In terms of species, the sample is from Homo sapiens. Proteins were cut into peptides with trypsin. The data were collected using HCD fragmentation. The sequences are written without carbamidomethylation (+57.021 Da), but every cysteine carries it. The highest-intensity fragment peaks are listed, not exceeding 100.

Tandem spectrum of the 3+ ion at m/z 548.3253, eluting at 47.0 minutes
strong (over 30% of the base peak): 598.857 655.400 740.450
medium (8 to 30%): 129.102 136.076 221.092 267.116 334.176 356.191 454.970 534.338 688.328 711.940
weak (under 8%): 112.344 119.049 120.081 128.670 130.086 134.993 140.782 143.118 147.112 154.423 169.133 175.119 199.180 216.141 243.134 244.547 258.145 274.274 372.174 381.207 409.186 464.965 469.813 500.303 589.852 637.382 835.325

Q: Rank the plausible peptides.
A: YGIIEEVVIKRPAR
Match confidence: 0.99

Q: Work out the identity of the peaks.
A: 655.40: y11 2+, 598.86: y10 2+, 740.45: y13 2+, 136.08: imm(Y), 534.34: y9 2+, 221.09: b2, 711.94: y12 2+, 334.18: b3, 589.85: y10-H2O 2+, 469.81: y8 2+, 243.13: int IE, 372.17: int IEE, 175.12: y1

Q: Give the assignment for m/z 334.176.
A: The signal at m/z 334.176 is annotated b3: the first 3 residues (YGI), charge 1+.

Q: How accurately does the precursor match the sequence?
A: The error is -1.6 ppm, given a calculated m/z of 548.3262.

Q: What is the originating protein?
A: Putative RNA-binding protein 15B (RBM15B, Q8NDT2), residues 360 to 373.

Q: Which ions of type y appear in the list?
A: y1, y8, y9, y10, y11, y12 and y13.